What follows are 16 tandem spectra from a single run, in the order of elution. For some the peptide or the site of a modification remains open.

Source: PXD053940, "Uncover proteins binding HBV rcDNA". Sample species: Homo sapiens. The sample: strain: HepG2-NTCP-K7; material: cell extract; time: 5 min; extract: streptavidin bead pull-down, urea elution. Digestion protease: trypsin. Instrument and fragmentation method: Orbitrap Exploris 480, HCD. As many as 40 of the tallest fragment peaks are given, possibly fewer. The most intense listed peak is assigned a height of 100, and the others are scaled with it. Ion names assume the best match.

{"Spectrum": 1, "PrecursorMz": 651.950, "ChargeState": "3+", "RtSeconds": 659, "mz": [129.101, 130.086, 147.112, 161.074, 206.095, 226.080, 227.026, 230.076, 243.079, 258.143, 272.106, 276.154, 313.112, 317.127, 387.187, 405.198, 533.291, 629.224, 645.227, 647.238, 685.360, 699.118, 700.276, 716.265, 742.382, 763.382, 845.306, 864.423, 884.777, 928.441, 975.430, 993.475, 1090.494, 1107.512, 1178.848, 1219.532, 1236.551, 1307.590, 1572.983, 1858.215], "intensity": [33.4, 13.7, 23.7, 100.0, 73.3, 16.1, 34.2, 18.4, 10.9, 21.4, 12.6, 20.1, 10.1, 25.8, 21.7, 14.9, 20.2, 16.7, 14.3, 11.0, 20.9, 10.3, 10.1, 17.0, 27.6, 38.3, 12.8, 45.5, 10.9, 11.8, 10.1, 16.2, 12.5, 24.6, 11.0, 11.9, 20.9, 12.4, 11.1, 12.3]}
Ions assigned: 147.11 y1, 276.15 y2, 405.20 y3, 533.29 y4, 763.38 y6, 864.42 y7, 993.48 y8, 1107.51 y9, 1236.55 y10, 1307.59 y11, 317.13 b2, 647.24 b5, 129.10 y1-H2O, 130.09 y1-NH3, 258.14 y2-H2O, 387.19 y3-H2O, 1090.49 y9-NH3, 1219.53 y10-NH3, 629.22 b5-H2O, 700.28 b6-H2O, 161.07 a1, 230.08 ND internal
Leading candidate: (cam)-MQNDTAENETTEKEEK, 70%

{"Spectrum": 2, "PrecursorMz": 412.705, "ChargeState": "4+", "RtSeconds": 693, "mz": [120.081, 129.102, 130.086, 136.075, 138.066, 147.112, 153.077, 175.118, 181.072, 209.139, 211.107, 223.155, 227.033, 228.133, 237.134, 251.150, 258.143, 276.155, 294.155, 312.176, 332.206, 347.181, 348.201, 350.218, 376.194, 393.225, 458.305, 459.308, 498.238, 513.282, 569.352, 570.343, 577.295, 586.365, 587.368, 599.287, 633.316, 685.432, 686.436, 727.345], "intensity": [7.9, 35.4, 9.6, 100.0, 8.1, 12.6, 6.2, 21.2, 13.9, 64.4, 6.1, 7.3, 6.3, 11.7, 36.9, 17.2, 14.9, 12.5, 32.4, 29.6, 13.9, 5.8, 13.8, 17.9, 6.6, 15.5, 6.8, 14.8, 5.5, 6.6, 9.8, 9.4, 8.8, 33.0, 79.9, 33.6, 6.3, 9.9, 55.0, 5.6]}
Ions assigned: 147.11 y1, 276.16 y2, 633.32 y5, 251.15 b2, 350.22 b3, 513.28 b4, 129.10 y1-H2O, 130.09 y1-NH3, 258.14 y2-H2O, 332.21 b3-H2O, 223.16 a2, 136.08 imm Y
Leading candidate: HLVYESDK(carb)NKDEK, 35%; (carb)-HLVYESDKNKDEK, 25%
Same sequence; the site is what is uncertain.

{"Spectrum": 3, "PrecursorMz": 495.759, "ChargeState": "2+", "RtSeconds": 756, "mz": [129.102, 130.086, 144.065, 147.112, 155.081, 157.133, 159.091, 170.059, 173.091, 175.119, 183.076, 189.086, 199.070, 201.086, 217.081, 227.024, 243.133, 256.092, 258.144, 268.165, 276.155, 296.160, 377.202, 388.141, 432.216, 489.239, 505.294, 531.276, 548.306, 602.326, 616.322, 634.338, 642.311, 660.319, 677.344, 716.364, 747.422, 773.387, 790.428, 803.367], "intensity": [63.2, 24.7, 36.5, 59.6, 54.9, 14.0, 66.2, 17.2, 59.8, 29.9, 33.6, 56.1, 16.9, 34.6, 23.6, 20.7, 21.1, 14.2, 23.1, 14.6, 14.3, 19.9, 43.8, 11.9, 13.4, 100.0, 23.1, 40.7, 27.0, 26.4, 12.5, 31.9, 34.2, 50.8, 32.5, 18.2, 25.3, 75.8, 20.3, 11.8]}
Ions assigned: 147.11 y1, 276.16 y2, 377.20 y3, 548.31 y4, 677.34 y5, 790.43 y6, 201.09 b2, 129.10 y1-H2O, 130.09 y1-NH3, 258.14 y2-H2O, 531.28 y4-NH3, 660.32 y5-NH3, 183.08 b2-H2O, 296.16 b3-H2O, 173.09 a2
Leading candidate: EALEK(carb)TEK, 85%
Order not shown by the fragments: E1-A2

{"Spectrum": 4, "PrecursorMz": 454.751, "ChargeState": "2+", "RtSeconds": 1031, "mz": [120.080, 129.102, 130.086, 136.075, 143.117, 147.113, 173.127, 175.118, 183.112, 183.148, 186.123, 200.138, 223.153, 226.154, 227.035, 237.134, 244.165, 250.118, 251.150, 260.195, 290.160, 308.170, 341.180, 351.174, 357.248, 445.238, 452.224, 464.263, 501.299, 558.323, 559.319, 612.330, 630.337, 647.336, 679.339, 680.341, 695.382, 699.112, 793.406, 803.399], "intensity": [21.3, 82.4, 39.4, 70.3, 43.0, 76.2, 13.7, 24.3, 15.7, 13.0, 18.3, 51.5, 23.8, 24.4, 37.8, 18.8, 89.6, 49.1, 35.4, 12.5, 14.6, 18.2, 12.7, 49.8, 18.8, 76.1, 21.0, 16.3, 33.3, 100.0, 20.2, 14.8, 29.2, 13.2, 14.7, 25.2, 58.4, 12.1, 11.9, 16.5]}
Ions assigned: 147.11 y1, 244.17 y2, 445.24 y4, 558.32 y5, 695.38 y6, 351.17 b3, 464.26 b4, 129.10 y1-H2O, 130.09 y1-NH3, 226.15 y2-H2O, 341.18 y3-NH3, 186.12 a2, 223.15 HI-CO internal, 237.13 VH internal, 251.15 HI internal, 452.22 HISN internal
Leading candidate: (carb)-AVHISNPK, 90%
Order not shown by the fragments: A1-V2, S5-N6

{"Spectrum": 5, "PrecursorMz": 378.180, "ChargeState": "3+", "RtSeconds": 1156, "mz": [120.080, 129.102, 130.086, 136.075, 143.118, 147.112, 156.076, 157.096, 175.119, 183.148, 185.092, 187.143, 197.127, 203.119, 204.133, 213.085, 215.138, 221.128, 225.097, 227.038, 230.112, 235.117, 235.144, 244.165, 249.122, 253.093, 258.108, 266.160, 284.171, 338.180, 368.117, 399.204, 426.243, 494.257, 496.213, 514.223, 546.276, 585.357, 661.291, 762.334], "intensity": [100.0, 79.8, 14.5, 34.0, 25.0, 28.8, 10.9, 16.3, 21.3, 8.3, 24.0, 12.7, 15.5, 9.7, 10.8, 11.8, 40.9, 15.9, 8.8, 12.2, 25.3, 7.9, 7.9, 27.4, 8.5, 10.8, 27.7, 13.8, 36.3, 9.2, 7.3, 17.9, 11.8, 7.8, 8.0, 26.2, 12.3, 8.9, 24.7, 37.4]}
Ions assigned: 147.11 y1, 284.17 y2, 514.22 y4, 661.29 y5, 762.33 y6, 258.11 b2, 129.10 y1-H2O, 130.09 y1-NH3, 266.16 y2-H2O, 496.21 y4-H2O, 230.11 a2, 187.14 IT-CO internal, 197.13 IT-H2O internal, 215.14 IT internal, 221.13 TF-CO internal, 225.10 DH-CO internal, 249.12 TF internal, 253.09 DH internal, 368.12 DDH internal, 120.08 imm F
Leading candidate: (cam)-AEITFDDHK, 70%

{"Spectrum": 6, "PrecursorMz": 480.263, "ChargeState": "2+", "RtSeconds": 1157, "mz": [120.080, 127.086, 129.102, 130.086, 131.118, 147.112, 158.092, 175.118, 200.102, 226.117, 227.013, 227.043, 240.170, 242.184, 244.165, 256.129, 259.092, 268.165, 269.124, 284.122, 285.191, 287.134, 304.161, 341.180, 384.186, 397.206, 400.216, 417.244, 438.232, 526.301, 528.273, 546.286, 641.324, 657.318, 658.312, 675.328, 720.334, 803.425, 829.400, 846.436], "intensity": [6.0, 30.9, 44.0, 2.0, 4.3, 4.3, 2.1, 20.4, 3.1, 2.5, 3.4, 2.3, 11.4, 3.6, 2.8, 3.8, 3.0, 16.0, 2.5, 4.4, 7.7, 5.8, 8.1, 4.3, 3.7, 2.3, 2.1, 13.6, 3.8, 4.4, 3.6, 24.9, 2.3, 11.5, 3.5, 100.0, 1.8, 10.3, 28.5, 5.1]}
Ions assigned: 175.12 y1, 304.16 y2, 417.24 y3, 546.29 y4, 675.33 y5, 846.44 y6, 285.19 b2, 158.09 y1-NH3, 287.13 y2-NH3, 400.22 y3-NH3, 528.27 y4-H2O, 657.32 y5-H2O, 829.40 y6-NH3, 268.17 b2-NH3, 397.21 b3-NH3, 259.09 EE internal
Leading candidate: LK(carb)EEIER, 65%; (carb)-LKEEIER, 25%
Same sequence; the site is what is uncertain.

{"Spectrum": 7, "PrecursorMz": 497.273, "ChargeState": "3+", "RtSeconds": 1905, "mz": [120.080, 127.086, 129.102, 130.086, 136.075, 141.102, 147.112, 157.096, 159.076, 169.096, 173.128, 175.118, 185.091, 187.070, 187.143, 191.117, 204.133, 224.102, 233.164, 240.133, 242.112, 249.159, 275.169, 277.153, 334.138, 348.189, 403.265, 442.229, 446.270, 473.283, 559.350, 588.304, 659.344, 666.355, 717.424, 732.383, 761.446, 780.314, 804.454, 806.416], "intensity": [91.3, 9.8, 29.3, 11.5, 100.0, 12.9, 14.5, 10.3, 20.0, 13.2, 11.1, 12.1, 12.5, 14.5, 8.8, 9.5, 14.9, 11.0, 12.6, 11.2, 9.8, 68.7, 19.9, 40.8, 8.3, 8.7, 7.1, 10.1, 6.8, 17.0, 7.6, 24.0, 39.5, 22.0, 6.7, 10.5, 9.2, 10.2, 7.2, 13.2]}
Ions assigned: 147.11 y1, 204.13 y2, 275.17 y3, 446.27 y4, 559.35 y5, 717.42 y7, 804.45 y8, 277.15 b2, 348.19 b3, 129.10 y1-H2O, 130.09 y1-NH3, 249.16 a2, 224.10 PSG-H2O internal, 242.11 PSG internal, 136.08 imm Y
Leading candidate: YLAPSGPSGTLK(carb)AGK, 90%
Order not shown by the fragments: Y1-L2, P4-P7, G9-T10

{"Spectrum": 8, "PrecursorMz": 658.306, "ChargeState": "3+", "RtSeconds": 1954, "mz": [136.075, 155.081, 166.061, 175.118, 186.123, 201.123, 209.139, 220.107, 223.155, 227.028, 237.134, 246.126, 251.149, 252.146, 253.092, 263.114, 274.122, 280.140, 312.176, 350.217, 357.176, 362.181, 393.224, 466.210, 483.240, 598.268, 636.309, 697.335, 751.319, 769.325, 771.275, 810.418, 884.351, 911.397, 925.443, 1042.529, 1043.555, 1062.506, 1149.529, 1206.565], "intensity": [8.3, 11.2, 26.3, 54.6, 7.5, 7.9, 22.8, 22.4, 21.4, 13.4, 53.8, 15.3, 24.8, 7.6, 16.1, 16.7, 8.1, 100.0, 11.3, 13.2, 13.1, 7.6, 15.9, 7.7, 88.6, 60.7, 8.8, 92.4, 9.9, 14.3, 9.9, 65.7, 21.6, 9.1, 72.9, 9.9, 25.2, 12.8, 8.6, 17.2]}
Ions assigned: 175.12 y1, 312.18 y2, 483.24 y4, 598.27 y5, 697.34 y6, 810.42 y7, 925.44 y8, 1062.51 y9, 1149.53 y10, 1206.57 y11, 280.14 b2, 393.22 b3, 636.31 b5, 911.40 b8, 466.21 y4-NH3, 252.15 a2, 223.16 HL-CO internal, 251.15 HL internal, 253.09 HD internal, 357.18 LEN internal
Leading candidate: (carb)-VHLENMGSHDIVDGNHR, 85%
Order not shown by the fragments: V1-H2, E4-N5, G14-N15

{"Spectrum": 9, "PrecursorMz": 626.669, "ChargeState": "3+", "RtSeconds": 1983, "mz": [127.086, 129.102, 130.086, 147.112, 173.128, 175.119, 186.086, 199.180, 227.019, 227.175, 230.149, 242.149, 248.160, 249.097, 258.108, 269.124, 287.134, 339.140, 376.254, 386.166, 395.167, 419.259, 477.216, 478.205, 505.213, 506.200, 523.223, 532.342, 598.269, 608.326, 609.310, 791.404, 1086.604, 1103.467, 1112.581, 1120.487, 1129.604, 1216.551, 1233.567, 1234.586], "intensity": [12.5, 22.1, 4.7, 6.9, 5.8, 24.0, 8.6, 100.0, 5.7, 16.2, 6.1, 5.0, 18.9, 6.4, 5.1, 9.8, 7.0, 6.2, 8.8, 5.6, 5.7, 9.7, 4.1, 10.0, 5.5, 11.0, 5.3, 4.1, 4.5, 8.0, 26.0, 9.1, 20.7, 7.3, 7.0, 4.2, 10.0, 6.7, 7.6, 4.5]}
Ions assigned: 147.11 y1, 248.16 y2, 419.26 y3, 532.34 y4, 1129.60 y9, 227.18 b2, 1233.57 b10, 129.10 y1-H2O, 130.09 y1-NH3, 230.15 y2-H2O, 1112.58 y9-NH3, 1216.55 b10-NH3, 199.18 a2, 242.15 IQ internal, 258.11 QE internal, 386.17 QEQ internal, 395.17 EQH internal, 523.22 QEQH internal, 598.27 PEEEL internal
Leading candidate: LIQEQHPEEELIK(carb)TK, 85%
Order not shown by the fragments: Q3-H6, P7-E10

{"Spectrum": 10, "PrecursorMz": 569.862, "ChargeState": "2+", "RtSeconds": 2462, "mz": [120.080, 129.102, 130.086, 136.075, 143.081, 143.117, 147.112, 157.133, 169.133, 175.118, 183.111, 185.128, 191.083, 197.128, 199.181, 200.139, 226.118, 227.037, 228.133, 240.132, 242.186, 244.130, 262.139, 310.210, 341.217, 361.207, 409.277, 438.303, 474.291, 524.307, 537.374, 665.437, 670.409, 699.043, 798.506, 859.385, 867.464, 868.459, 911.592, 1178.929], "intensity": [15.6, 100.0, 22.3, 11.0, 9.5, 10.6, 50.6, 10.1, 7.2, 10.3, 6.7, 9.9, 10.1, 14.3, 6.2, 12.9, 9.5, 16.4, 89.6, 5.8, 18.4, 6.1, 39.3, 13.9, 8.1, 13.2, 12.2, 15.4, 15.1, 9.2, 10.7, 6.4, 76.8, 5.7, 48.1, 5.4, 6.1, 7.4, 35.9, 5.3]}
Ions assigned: 147.11 y1, 262.14 y2, 361.21 y3, 474.29 y4, 670.41 y6, 798.51 y7, 911.59 y8, 228.13 b2, 341.22 b3, 665.44 b6, 129.10 y1-H2O, 130.09 y1-NH3, 244.13 y2-H2O, 200.14 a2, 169.13 PV-CO internal, 197.13 PV internal, 242.19 IK internal, 310.21 PVI internal, 409.28 PVIV internal, 438.30 IKPV internal, 524.31 PVIVD internal
Leading candidate: (carb)-AIIKPVIVDK, 85%
Order not shown by the fragments: A1-I2, P5-V6

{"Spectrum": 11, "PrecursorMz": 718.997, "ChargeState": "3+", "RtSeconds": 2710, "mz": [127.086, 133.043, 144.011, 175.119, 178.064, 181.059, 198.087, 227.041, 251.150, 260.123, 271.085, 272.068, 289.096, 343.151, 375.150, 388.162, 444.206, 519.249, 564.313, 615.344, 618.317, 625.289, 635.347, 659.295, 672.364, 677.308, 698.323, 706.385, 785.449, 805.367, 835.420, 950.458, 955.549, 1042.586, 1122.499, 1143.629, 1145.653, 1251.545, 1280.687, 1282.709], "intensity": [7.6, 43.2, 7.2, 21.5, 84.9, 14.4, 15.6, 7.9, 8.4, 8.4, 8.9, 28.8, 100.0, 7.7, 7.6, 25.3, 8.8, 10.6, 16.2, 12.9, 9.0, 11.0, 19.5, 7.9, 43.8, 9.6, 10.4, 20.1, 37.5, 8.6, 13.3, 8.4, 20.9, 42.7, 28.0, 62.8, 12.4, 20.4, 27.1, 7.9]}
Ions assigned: 175.12 y1, 564.31 y4, 635.35 y5, 706.39 y6, 950.46 y8, 1122.50 y10, 1251.55 y11, 260.12 b2, 677.31 b6, 805.37 b7, 618.32 y5-NH3, 444.21 b4-H2O, 659.30 b6-H2O
Leading candidate: (cam)-TTTTNTQVEGDDEAAFLER, 70%

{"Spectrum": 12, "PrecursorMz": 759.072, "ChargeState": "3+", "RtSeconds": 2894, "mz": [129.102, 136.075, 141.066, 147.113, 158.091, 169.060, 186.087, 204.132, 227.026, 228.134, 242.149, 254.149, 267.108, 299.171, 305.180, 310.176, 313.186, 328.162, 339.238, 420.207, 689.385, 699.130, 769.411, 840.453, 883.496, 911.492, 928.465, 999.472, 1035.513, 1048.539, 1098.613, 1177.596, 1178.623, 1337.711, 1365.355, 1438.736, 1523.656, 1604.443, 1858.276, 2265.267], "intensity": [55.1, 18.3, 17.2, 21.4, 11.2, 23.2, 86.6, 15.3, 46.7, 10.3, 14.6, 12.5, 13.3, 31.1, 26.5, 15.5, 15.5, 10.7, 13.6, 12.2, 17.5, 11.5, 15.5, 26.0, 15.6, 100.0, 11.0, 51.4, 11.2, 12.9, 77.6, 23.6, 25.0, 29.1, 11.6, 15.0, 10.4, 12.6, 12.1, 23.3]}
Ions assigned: 147.11 y1, 204.13 y2, 305.18 y3, 420.21 y4, 689.39 y7, 1098.61 y11, 769.41 b6, 840.45 b7, 911.49 b8, 1048.54 b9, 1177.60 b10, 129.10 y1-H2O, 883.50 a8, 299.17 IQG internal, 313.19 AIQ internal
Leading candidate: (cam)-RLEAELAAHEPAIQGVLDTGK, 50%; RLEAE(cam)LAAHEPAIQGVLDTGK, 5%; RLE(cam)AELAAHEPAIQGVLDTGK, 5%
Same sequence; the site is what is uncertain.

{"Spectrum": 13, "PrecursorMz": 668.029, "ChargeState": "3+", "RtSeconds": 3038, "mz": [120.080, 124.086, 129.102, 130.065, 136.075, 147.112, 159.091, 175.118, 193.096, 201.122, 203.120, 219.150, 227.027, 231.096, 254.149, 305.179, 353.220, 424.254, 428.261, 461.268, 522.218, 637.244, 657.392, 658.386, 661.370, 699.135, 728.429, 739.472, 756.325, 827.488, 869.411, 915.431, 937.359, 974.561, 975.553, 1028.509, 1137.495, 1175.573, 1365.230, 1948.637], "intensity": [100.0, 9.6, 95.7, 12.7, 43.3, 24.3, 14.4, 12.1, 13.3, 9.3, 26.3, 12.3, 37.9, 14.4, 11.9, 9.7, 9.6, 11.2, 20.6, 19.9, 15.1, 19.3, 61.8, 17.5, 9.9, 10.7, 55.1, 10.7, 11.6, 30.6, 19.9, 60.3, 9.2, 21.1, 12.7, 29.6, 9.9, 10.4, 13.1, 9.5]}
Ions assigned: 147.11 y1, 305.18 y3, 461.27 y5, 657.39 y7, 728.43 y8, 827.49 y9, 974.56 y10, 428.26 b4, 915.43 b8, 1028.51 b9, 1175.57 b10, 129.10 y1-H2O, 254.15 b5-H2O²⁺, 231.10 TE internal, 424.25 PVGVA internal, 120.08 imm F
Leading candidate: SR(me)GLPC(cam)TELFVAPVGVASK, 85%
Order not shown by the fragments: S1-L4, P5-E8, P13-V14, G15-V16, A17-S18

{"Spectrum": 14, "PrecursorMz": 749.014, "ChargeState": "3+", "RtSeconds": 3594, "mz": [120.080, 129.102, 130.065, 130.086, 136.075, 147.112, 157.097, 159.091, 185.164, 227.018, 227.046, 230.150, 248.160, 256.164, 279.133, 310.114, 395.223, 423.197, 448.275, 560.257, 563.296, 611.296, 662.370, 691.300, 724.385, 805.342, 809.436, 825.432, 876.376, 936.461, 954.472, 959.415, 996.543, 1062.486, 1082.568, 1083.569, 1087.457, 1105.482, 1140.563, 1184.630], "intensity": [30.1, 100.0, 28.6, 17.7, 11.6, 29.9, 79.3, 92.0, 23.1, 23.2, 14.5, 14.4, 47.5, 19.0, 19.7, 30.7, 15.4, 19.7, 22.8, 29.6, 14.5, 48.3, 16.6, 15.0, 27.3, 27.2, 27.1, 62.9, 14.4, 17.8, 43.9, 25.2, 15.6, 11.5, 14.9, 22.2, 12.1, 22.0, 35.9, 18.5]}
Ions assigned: 147.11 y1, 248.16 y2, 395.22 y3, 611.30 y5, 724.39 y6, 825.43 y7, 954.47 y8, 1140.56 y9, 310.11 b2, 423.20 b3, 560.26 b4, 691.30 b5, 805.34 b6, 876.38 b7, 1105.48 b9, 129.10 y1-H2O, 130.09 y1-NH3, 230.15 y2-H2O, 936.46 y8-H2O, 959.42 b8-H2O, 120.08 imm F, 159.09 imm W
Leading candidate: (carb)-EHIHMNATQWETLTDFTK, 90%
Order not shown by the fragments: E1-H2, T8-Q9, T14-D15

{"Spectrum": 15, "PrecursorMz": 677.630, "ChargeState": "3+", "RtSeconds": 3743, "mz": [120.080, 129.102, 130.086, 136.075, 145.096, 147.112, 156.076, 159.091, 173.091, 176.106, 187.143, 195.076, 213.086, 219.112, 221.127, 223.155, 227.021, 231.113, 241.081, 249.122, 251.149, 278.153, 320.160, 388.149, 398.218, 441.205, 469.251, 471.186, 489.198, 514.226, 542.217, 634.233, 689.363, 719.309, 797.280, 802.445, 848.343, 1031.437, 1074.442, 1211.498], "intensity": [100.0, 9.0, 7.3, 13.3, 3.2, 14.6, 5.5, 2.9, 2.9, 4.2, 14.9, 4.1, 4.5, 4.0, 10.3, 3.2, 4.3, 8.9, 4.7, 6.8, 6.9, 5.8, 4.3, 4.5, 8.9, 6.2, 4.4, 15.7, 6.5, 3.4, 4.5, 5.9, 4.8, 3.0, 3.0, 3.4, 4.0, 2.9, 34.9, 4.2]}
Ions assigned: 147.11 y1, 278.15 y2, 719.31 y5, 848.34 y6, 1074.44 y8, 1211.50 y9, 489.20 b4, 129.10 y1-H2O, 130.09 y1-NH3, 241.08 b2-H2O, 388.15 b3-H2O, 471.19 b4-H2O, 542.22 b5-H2O, 219.11 AF internal, 223.16 LH-CO internal, 231.11 FT(-h2o) internal, 251.15 LH internal, 398.22 FLH internal, 469.25 AFLH internal, 634.23 PEEYD internal, 120.08 imm F, 136.08 imm Y
Leading candidate: EEFT(-h2o)AFLHPEEYDYMK, 50%; EE(-h2o)FTAFLHPEEYDYMK, 20%; E(-h2o)EFTAFLHPEEYDYMK, 20%
Same sequence; the site is what is uncertain.

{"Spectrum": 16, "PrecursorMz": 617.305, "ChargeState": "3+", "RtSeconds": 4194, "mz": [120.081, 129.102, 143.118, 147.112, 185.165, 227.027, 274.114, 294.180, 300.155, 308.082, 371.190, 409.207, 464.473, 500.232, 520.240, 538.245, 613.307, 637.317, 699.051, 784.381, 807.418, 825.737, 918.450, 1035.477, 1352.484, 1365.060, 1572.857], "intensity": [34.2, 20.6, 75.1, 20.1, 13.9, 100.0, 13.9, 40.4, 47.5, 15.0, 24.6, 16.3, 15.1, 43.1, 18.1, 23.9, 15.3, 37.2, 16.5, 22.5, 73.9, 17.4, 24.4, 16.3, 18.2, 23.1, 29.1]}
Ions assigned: 147.11 y1, 294.18 y2, 409.21 y3, 538.25 y4, 637.32 y5, 807.42 y7, 300.16 b2, 371.19 b3, 500.23 b4, 784.38 b7, 129.10 y1-H2O, 520.24 y4-H2O, 918.45 y8-NH3, 143.12 a1, 120.08 imm F
Leading candidate: (cam)-LEAELGNMQGLVEDFK, 75%